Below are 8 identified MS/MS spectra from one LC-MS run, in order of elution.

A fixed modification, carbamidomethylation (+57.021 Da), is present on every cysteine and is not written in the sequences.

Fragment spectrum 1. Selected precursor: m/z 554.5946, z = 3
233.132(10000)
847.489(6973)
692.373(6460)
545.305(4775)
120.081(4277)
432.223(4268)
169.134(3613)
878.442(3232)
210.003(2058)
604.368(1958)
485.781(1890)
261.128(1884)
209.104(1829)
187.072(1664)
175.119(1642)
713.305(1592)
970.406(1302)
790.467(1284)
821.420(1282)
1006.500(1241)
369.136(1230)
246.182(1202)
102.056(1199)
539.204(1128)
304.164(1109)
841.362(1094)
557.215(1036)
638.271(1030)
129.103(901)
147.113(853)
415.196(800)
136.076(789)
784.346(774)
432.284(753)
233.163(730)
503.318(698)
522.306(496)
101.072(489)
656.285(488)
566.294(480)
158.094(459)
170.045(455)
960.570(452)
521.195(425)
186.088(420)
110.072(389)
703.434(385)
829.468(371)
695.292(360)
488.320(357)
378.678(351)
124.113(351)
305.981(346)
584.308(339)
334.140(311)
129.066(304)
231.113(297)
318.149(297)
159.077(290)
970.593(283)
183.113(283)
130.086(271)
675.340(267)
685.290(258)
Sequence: AHCSTVGAGEFLQER 99%
Molecular formula: C69H108N22O24S | Organism: Clostridioides difficile
Interpreted peaks:
| m/z | ion |
|---|---|
| 101.07 | Imm-Q |
| 102.06 | Imm-E |
| 110.07 | Imm-H |
| 120.08 | Imm-F |
| 129.07 | int. GA |
| 158.09 | y1-NH3 |
| 159.08 | int. GE-CO |
| 175.12 | y1 |
| 186.09 | int. GAG |
| 187.07 | int. GE |
| 209.10 | b2 |
| 304.16 | y2 |
| 334.14 | int. GEF |
| 369.14 | b3 |
| 415.20 | y3-NH3 |
| 432.22 | y3 |
| 539.20 | b5-H2O |
| 545.31 | y4 |
| 557.22 | b5 |
| 638.27 | b6-H2O |
| 656.29 | b6 |
| 675.34 | y5-NH3 |
| 692.37 | y5 |
| 695.29 | b7-H2O |
| 713.31 | b7 |
| 784.35 | b8 |
| 821.42 | y6 |
| 841.36 | b9 |
| 878.44 | y7 |
| 970.41 | b10 |
| 1006.50 | y9 |
Probably co-isolated: M(+15.99)IGSVTASVVK, 2+, precursor 554.31. Ions: y1 147.11, y2 246.18, b2 261.13, b3 318.15, y4 432.28, y5 503.32, y6 604.37, y7 703.43, y8 790.47, y9 847.49, y10 960.57

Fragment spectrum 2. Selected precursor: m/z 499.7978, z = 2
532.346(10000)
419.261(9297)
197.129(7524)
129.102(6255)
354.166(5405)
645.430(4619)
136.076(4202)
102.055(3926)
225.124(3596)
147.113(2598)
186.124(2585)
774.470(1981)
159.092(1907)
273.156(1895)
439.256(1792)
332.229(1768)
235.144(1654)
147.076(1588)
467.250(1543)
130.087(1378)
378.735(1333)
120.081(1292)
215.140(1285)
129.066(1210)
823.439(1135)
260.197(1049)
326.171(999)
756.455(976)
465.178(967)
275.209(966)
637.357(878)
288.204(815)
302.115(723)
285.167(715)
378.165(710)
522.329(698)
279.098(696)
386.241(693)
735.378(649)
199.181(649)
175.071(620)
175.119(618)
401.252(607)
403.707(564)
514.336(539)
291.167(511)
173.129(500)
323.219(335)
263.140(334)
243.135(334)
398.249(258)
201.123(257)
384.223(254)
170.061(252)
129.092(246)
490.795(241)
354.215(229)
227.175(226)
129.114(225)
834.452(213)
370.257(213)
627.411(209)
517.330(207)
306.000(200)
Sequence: (-17.03)-QLEIISGKK 99%
Molecular formula: C45H79N11O14
Interpreted peaks:
| m/z | ion |
|---|---|
| 102.06 | Imm-E |
| 129.10 | y1-H2O |
| 130.09 | y1-NH3 |
| 147.11 | y1 |
| 173.13 | int. IS-CO |
| 186.12 | int. GK |
| 197.13 | a2 |
| 199.18 | int. II-CO |
| 201.12 | int. IS |
| 215.14 | int. LE-CO |
| 225.12 | b2 |
| 227.18 | int. II |
| 243.14 | int. LE |
| 273.16 | int. SGK |
| 275.21 | y2 |
| 323.22 | y6²⁺ |
| 326.17 | a3 |
| 332.23 | y3 |
| 354.17 | b3 |
| 378.74 | y7-H2O²⁺ |
| 386.24 | int. ISGK |
| 401.25 | y4-H2O |
| 419.26 | y4 |
| 439.26 | a4 |
| 467.25 | b4 |
| 490.80 | p-H2O²⁺ |
| 514.34 | y5-H2O |
| 532.35 | y5 |
| 645.43 | y6 |
| 756.46 | y7-H2O |
| 774.47 | y7 |

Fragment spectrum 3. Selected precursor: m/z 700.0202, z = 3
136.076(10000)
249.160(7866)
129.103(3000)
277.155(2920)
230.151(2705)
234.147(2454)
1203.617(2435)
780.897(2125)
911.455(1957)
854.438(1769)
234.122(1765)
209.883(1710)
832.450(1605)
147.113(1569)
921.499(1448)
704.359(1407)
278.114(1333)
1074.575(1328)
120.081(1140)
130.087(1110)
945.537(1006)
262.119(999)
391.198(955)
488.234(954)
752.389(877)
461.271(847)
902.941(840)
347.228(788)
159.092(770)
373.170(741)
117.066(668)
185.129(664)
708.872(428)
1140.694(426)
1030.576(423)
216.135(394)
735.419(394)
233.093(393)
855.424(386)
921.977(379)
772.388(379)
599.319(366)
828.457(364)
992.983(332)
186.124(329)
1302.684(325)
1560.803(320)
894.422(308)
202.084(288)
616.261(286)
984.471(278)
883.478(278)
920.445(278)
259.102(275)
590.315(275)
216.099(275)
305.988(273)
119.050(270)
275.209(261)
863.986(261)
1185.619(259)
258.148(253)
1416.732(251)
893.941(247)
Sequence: IYNFGSNVEELKNENISK 99%
Molecular formula: C92H144N24O32 | Organism: Clostridioides difficile
Interpreted peaks:
| m/z | ion |
|---|---|
| 120.08 | Imm-F |
| 129.10 | y1-H2O |
| 130.09 | y1-NH3 |
| 136.08 | Imm-Y |
| 147.11 | y1 |
| 202.08 | int. SN |
| 216.14 | y2-H2O |
| 234.12 | int. NF-CO |
| 234.15 | y2 |
| 249.16 | a2 |
| 259.10 | int. GSN |
| 262.12 | int. NF |
| 277.16 | b2 |
| 278.11 | int. YN |
| 347.23 | y3 |
| 391.20 | b3 |
| 461.27 | y4 |
| 590.32 | y5 |
| 704.36 | y6 |
| 708.87 | y12²⁺ |
| 752.39 | y13²⁺ |
| 772.39 | y14-NH3²⁺ |
| 780.90 | y14²⁺ |
| 832.45 | y7 |
| 854.44 | y15²⁺ |
| 902.94 | y16-NH3²⁺ |
| 911.46 | y16²⁺ |
| 945.54 | y8 |
| 984.47 | y17-NH3²⁺ |
| 992.98 | y17²⁺ |
| 1074.58 | y9 |
| 1185.62 | y10-H2O |
| 1203.62 | y10 |
| 1302.68 | y11 |
| 1416.73 | y12 |
| 1560.80 | y14 |

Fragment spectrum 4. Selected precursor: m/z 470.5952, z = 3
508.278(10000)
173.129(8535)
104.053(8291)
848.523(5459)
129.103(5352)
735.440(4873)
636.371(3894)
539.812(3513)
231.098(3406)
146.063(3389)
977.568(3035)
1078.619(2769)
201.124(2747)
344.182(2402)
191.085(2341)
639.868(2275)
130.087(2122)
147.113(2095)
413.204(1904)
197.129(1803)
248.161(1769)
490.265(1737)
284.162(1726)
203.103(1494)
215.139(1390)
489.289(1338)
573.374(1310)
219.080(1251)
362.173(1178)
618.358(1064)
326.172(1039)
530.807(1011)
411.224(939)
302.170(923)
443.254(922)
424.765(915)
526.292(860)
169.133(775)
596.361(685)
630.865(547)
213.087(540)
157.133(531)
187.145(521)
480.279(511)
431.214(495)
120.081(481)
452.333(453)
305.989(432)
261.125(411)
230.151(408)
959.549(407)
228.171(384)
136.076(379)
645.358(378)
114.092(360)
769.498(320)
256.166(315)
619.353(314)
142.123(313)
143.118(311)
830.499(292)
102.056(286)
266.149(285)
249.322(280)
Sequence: MSLTEIVKPYTK 99%
Molecular formula: C64H108N14O19S | Organism: Clostridioides difficile
Interpreted peaks:
| m/z | ion |
|---|---|
| 102.06 | Imm-E |
| 104.05 | Imm-M |
| 129.10 | y1-H2O |
| 130.09 | y1-NH3 |
| 136.08 | Imm-Y |
| 147.11 | y1 |
| 173.13 | int. SL-CO |
| 187.15 | int. LT-CO |
| 191.09 | a2 |
| 197.13 | int. LT-H2O |
| 201.12 | int. SL |
| 203.10 | int. TE-CO |
| 213.09 | int. TE-H2O |
| 215.14 | int. LT |
| 219.08 | b2 |
| 228.17 | int. VK |
| 230.15 | y2-H2O |
| 231.10 | int. TE |
| 248.16 | y2 |
| 261.13 | int. PY |
| 284.16 | int. SLT-H2O |
| 302.17 | int. SLT |
| 326.17 | int. LTE-H2O |
| 344.18 | int. LTE |
| 362.17 | int. PYT |
| 411.22 | y3 |
| 424.77 | y7²⁺ |
| 431.21 | int. SLTE |
| 443.25 | int. TEIV |
| 480.28 | y8-H2O²⁺ |
| 489.29 | y8²⁺ |
| 490.27 | y4-H2O |
| 508.28 | y4 |
| 530.81 | y9-H2O²⁺ |
| 539.81 | y9²⁺ |
| 596.36 | y10²⁺ |
| 618.36 | y5-H2O |
| 619.35 | y5-NH3 |
| 630.87 | y11-H2O²⁺ |
| 636.37 | y5 |
| 639.87 | y11²⁺ |
| 735.44 | y6 |
| 848.52 | y7 |
| 959.55 | y8-H2O |
| 977.57 | y8 |
| 1078.62 | y9 |

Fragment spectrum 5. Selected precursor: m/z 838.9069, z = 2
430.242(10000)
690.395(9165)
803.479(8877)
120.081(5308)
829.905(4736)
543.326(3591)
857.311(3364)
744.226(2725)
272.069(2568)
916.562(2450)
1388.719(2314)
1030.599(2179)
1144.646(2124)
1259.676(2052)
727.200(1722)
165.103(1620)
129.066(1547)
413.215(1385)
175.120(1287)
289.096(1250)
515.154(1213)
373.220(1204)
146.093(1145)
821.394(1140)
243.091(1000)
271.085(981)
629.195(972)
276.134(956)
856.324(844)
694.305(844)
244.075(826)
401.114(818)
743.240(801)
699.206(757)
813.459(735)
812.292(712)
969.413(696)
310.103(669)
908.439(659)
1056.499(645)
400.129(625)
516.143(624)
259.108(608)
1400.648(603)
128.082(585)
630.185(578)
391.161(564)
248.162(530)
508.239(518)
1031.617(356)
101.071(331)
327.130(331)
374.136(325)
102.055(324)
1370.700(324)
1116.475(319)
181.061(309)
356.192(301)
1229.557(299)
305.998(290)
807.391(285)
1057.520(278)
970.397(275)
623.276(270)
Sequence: QCEDNNIIFIGPTR 99%
Molecular formula: C71H113N21O24S | Organism: Clostridioides difficile
Interpreted peaks:
| m/z | ion |
|---|---|
| 101.07 | a1 |
| 102.06 | Imm-E |
| 120.08 | Imm-F |
| 175.12 | y1 |
| 271.09 | b2-H2O |
| 272.07 | b2-NH3 |
| 289.10 | b2 |
| 356.19 | y3-NH3 |
| 373.22 | y3 |
| 400.13 | b3-H2O |
| 401.11 | b3-NH3 |
| 413.22 | y4-NH3 |
| 430.24 | y4 |
| 515.15 | b4-H2O |
| 516.14 | b4-NH3 |
| 543.33 | y5 |
| 629.20 | b5-H2O |
| 630.19 | b5-NH3 |
| 690.40 | y6 |
| 743.24 | b6-H2O |
| 744.23 | b6-NH3 |
| 803.48 | y7 |
| 829.91 | p-H2O²⁺ |
| 856.32 | b7-H2O |
| 857.31 | b7-NH3 |
| 916.56 | y8 |
| 969.41 | b8-H2O |
| 970.40 | b8-NH3 |
| 1030.60 | y9 |
| 1116.48 | b9-H2O |
| 1144.65 | y10 |
| 1229.56 | b10-H2O |
| 1259.68 | y11 |
| 1370.70 | y12-H2O |
| 1388.72 | y12 |

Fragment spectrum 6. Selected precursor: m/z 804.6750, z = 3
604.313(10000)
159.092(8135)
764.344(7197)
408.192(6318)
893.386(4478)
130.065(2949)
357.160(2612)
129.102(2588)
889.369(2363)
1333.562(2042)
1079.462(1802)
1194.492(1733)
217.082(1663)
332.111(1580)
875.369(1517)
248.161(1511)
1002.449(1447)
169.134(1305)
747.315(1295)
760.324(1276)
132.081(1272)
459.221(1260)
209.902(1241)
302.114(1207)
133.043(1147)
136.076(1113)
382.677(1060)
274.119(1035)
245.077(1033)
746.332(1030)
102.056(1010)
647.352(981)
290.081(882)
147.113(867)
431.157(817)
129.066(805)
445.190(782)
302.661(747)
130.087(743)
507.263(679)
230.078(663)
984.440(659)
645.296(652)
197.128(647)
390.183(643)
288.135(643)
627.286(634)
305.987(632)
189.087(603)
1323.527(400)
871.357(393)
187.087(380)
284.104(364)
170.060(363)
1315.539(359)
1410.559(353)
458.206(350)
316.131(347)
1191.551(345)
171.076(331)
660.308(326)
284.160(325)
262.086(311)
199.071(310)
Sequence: NDKTWDELSEDWECPVCTK 99%
Molecular formula: C102H150N26O38S2 | Organism: Clostridioides difficile
Interpreted peaks:
| m/z | ion |
|---|---|
| 102.06 | Imm-E |
| 129.10 | y1-H2O |
| 130.09 | y1-NH3 |
| 133.04 | Imm-C(cam) |
| 147.11 | y1 |
| 159.09 | Imm-W |
| 169.13 | int. PV-CO |
| 171.08 | b3-NH3²⁺ |
| 189.09 | int. SE-CO |
| 197.13 | int. PV |
| 199.07 | int. SE-H2O |
| 217.08 | int. SE |
| 230.08 | b2 |
| 245.08 | int. DE |
| 248.16 | y2 |
| 262.09 | int. CT |
| 274.12 | int. WD-CO |
| 288.14 | int. TW |
| 290.08 | int. EC |
| 302.11 | int. WD |
| 302.66 | y5²⁺ |
| 316.13 | int. WE |
| 332.11 | int. SED |
| 357.16 | int. CPV |
| 382.68 | y6²⁺ |
| 390.18 | y3-H2O |
| 408.19 | y3 |
| 431.16 | int. WDE |
| 445.19 | b7²⁺ |
| 458.21 | int. PVCT |
| 459.22 | b4 |
| 507.26 | y4 |
| 604.31 | y5 |
| 627.29 | b5-H2O |
| 645.30 | b5 |
| 746.33 | y6-H2O |
| 747.32 | y6-NH3 |
| 760.32 | b6 |
| 764.34 | y6 |
| 871.36 | b7-H2O |
| 875.37 | y7-H2O |
| 889.37 | b7 |
| 893.39 | y7 |
| 984.44 | b8-H2O |
| 1002.45 | b8 |
| 1079.46 | y8 |
| 1194.49 | y9 |
| 1315.54 | b11-H2O |
| 1323.53 | y10 |
| 1333.56 | b11 |
| 1410.56 | y11 |

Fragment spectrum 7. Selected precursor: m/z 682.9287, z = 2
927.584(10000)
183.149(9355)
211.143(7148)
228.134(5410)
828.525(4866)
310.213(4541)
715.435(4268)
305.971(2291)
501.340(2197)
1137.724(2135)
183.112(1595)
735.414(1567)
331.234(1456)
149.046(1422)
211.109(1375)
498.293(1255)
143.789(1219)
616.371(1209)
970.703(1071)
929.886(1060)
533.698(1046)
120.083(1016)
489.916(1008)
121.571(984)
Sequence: LNPIVLVDGILAK 99%
Molecular formula: C64H113N15O17 | Organism: Clostridioides difficile
Interpreted peaks:
| m/z | ion |
|---|---|
| 183.15 | int. PI-CO |
| 211.11 | b2-NH3 |
| 211.14 | int. PI |
| 228.13 | b2 |
| 310.21 | int. PIV |
| 331.23 | y3 |
| 501.34 | y5 |
| 616.37 | y6 |
| 715.44 | y7 |
| 828.53 | y8 |
| 927.58 | y9 |
| 1137.72 | y11 |

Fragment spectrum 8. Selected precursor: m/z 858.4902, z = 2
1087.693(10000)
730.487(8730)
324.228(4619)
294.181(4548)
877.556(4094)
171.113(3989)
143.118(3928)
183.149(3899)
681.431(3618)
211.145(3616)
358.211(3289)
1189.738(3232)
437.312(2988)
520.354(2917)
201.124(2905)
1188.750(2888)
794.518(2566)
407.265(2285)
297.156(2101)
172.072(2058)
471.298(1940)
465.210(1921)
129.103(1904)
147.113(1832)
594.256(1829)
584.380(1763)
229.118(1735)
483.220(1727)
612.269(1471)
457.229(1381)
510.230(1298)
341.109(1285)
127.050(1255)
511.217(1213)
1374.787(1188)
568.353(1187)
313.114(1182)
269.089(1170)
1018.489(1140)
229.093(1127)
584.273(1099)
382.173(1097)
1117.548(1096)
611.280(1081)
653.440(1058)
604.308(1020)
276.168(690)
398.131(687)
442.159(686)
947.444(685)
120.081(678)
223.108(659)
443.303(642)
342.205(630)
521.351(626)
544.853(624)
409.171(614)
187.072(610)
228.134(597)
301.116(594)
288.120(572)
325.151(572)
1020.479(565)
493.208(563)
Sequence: GLGNGETPIFPILIFK 99%
Molecular formula: C83H130N18O21 | Organism: Clostridioides difficile
Interpreted peaks:
| m/z | ion |
|---|---|
| 120.08 | Imm-F |
| 129.10 | y1-H2O |
| 143.12 | a2 |
| 147.11 | y1 |
| 171.11 | b2 |
| 172.07 | int. GN |
| 183.15 | int. PI-CO |
| 187.07 | int. GE |
| 211.15 | int. PI |
| 228.13 | b3 |
| 229.09 | int. GNG |
| 288.12 | int. GET |
| 294.18 | y2 |
| 301.12 | int. NGE |
| 324.23 | int. PIL |
| 325.15 | b4-NH3 |
| 358.21 | int. PIF |
| 382.17 | b5-NH3 |
| 407.27 | y3 |
| 437.31 | int. PILI |
| 471.30 | int. IFPI |
| 510.23 | b6-H2O |
| 511.22 | b6-NH3 |
| 520.35 | y4 |
| 568.35 | int. PIFPI |
| 584.38 | int. PILIF |
| 611.28 | b7-H2O |
| 612.27 | b7-NH3 |
| 681.43 | int. PIFPIL |
| 730.49 | y6 |
| 877.56 | y7 |
| 1087.69 | y9 |
| 1188.75 | y10 |

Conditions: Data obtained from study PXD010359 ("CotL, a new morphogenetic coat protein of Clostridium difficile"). Organism: Clostridioides difficile 630. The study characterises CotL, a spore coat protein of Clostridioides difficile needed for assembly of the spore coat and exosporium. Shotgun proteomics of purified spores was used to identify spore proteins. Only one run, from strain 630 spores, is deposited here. Sample details: strain: 630; material: spores; extract: total spore proteins, urea 8 M. Digestion: trypsin. Acquisition details: instrument Q Exactive HF, fragmentation HCD.